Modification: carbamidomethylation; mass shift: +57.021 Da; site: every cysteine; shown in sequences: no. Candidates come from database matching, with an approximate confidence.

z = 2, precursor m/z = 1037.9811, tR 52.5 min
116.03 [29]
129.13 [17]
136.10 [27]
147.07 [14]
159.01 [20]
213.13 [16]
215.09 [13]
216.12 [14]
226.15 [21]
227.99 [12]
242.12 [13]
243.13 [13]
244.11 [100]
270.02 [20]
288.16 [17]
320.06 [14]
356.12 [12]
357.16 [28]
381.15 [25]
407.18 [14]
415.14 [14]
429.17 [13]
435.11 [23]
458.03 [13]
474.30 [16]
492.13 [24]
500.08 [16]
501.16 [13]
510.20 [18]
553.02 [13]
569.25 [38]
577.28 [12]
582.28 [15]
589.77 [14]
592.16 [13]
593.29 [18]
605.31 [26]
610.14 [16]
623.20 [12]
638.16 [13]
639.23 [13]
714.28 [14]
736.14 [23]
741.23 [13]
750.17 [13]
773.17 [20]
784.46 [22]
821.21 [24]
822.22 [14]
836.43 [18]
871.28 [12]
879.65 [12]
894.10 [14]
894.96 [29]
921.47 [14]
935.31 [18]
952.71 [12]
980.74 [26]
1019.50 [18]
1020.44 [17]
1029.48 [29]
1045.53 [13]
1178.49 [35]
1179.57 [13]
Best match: N[+0.9840]TAFGLYEPCHGSAPDLPK 0.95
Chemical formula: C92H135N23O30S
Precursor mass error: +0.5 ppm
Share of listed intensity explained: 39%
Cleavages seen: 11 of 18
Ions assigned:
129.13: y1-H2O
136.10: immonium Y
147.07: y1
226.15: y2-H2O
244.11: y2
270.02: b3-H2O
288.16: b3
357.16: y3
407.18: a4
435.11: b4
492.13: b5
569.25: y5
577.28: a6
589.77: y11^2
605.31: b6
784.46: y8
921.47: y9
1178.49: y11
1179.57: y11 13C

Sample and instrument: The sample was sourced from Saccharomyces cerevisiae. Sample details: material: chromatin fraction. For digestion, trypsin was used. Acquired on Orbitrap Fusion with HCD. MS2 resolution: low (0.5 m/z tolerance).